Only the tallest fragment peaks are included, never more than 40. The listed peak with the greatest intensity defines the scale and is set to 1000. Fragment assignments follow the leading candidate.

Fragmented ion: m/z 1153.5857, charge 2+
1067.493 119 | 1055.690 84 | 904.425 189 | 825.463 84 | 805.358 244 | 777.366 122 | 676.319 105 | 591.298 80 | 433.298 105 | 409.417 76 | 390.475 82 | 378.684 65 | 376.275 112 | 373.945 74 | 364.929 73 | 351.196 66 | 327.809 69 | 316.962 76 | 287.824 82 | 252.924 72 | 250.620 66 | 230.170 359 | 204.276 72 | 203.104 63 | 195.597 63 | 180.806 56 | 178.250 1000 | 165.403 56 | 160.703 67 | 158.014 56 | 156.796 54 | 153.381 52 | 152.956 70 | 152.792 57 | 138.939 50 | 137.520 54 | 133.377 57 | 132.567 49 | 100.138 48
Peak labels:
intact tag 230.170
y1 376.275
y2 433.298
a3 591.298
b4 676.319
a5 777.366
b5 805.358
y6 825.463
b6 904.425
b7 1067.493
Peptide: (+229.16)-MEEGEVYAIETFGSTGK(+229.16), probability 90%
Mods: a TMT 6/10/11-plex tag on the N-terminus and a TMT 6/10/11-plex tag on K17
Matched intensity: 35%
Backbone bonds with an ion: 7 of 16
Protein match: Methionine aminopeptidase 2 (METAP2, P50579)
Location: 355-371
Species: Homo sapiens
Measured neutral mass: 2305.157 Da
Order taken from the database: M1-G4, A8-T11, F12-T15

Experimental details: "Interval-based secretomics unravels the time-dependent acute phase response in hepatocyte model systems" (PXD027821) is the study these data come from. Taxonomy: Homo sapiens. Recorded for this sample: material: secretome (cell culture supernatant). Cleavage enzyme: trypsin. Instrument of acquisition: Q Exactive.